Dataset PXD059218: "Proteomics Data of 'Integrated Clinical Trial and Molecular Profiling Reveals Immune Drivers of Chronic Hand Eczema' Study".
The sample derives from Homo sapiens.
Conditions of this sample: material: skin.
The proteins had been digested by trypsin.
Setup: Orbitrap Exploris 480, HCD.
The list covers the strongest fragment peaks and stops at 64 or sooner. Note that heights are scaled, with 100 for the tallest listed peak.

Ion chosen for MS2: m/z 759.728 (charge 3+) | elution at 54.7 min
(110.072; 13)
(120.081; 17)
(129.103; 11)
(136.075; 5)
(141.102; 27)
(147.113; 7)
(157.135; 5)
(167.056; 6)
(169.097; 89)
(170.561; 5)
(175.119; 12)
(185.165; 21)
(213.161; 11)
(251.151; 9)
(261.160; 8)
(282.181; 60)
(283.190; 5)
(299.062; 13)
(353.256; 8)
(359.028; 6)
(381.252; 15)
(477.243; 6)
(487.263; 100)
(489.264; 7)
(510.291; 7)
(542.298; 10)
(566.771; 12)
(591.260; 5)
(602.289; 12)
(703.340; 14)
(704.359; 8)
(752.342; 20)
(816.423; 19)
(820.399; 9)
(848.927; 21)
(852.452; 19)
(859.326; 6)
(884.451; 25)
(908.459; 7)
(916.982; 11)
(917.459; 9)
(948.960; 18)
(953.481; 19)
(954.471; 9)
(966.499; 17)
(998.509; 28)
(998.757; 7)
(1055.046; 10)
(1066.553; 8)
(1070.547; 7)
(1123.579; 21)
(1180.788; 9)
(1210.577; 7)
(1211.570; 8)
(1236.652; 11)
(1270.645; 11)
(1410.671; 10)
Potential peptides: {"PAIVEAGGM[Oxidation]QALGLHLTDPSQR": 0.99}
PTMs: oxidation on M9 | Chemical formula: C97H161N29O32S | Monoisotopic mass: 2276.1583 Da | Explained intensity: 69% | Bonds covered: 15 of 21 | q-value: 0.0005 | Source protein: Catenin beta-1 (CTNNB1, P35222) | Residues: 355-376 | Organism: Homo sapiens | Measured neutral mass: 2276.162 Da | Order not shown by the fragments: P1-A2, G8-A11, P19-Q21
Peaks accounted for: 110.072: imm(H); 141.102: a(2); 169.097: b(2); 175.119: y(1); 185.165: internal IV-CO; 213.161: internal IV; 251.151: internal LH; 282.181: b(3); 353.256: a(4); 381.252: b(4); 477.243: y(8)^2+; 487.263: y(4); 510.291: b(5); 602.289: y(5); 703.340: y(6); 816.423: y(7); 820.399: y(15)^2+; 848.927: y(16)^2+; 884.451: y(17)^2+; 948.960: y(18)^2+; 953.481: y(8); 966.499: y(19)-CH4SO^2+; 998.509: y(19)^2+; 1055.046: y(20)^2+; 1066.553: y(9); 1123.579: y(10); 1236.652: y(11)